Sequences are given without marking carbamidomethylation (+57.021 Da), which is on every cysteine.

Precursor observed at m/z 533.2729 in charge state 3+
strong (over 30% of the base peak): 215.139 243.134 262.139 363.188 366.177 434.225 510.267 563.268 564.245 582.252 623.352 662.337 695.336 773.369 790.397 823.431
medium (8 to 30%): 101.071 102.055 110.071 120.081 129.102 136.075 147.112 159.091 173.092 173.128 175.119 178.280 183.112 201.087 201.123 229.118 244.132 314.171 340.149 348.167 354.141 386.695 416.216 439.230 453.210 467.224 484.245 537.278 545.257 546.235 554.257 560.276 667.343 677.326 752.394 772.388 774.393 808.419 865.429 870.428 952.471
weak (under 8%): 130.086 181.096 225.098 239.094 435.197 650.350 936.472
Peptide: EVHSEIIQVEATDK
Assignment confidence: near certain
Modifications: none; Chemical formula: C68H112N18O26; Matched intensity: 63%; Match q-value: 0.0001; Source protein: Protocadherin Fat 1 (FAT1, Q14517); Position in protein: 836-849; Organism: Homo sapiens; Order not shown by the fragments: E1-V2
Peak annotations:
695.34,b6
582.25,b5
564.25,b5-H2O
662.34,y6
563.27,y5
434.23,y4
773.37,y7-NH3
363.19,y3
790.40,y7
366.18,b3
262.14,y2
677.33,b6-H2O
545.26,y5-H2O
147.11,y1
201.09,internal-EA
808.42,b7
201.12,a2
667.34,a6
110.07,immonium H
101.07,immonium Q
129.10,y1-H2O
173.09,y3-H2O^2
453.21,b4
546.24,y5-NH3
416.22,y4-H2O
386.70,y7-H2O^2
772.39,y7-H2O
354.14,internal-HSE
244.13,y2-H2O
229.12,b2
467.22,internal-HSEI
102.06,a1
554.26,a5
225.10,internal-HS
130.09,y1-NH3
936.47,b8
435.20,b4-H2O
Another precursor seems to contribute: LEAEIATYR [z=2] - y1 175.12, b2 243.13, b3 314.17, y3 439.23, y4 510.27, y5 623.35, y6 752.39, y7 823.43, y8 952.47

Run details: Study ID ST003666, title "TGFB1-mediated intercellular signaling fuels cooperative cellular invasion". This one is from Homo sapiens. The sample: material: conditioned medium; strain: leader subpopulation. Cleaved with trypsin. Tandem mass spectra were obtained on Thermo Orbitrap Fusion Lumos Tribrid by means of HCD fragmentation.